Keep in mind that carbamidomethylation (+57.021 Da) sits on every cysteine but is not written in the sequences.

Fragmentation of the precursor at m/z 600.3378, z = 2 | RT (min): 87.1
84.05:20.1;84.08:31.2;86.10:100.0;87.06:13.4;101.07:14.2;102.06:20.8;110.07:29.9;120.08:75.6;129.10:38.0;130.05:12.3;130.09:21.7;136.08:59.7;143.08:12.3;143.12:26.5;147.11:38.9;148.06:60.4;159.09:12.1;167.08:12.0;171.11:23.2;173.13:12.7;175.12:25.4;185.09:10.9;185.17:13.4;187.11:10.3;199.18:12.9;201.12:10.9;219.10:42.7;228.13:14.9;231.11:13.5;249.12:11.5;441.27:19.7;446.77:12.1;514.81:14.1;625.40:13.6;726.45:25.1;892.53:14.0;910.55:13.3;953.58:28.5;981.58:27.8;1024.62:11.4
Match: LIRLETPSAAE
Reliability: 99%
Mods: none | Molecular formula: C52H90N14O18 | Protein: DDRGK domain-containing protein 1 (ufbp-1, P34623) | Organism: Caenorhabditis elegans | Stretches of unproven order: L1-E5, P7-S8
Peak identities: 148.06 = y_1 | 219.10 = y_2 | 625.40 = b_5 | 726.45 = b_6 | 910.55 = b_8 | 981.58 = b_9 | 130.05 = y_1-H2O | 892.53 = b_8-H2O | 446.77 = b_8-H2O 2+ | 199.18 = a_2 | 953.58 = a_9 | 84.05 = E-H2O immonium | 86.10 = L/I immonium | 102.06 = E immonium

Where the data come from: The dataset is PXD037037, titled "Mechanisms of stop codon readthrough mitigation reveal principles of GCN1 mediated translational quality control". Species listed for the study: Caenorhabditis elegans and Homo sapiens. The protease here was trypsin. Instrument = Q Exactive HF; fragmentation = HCD.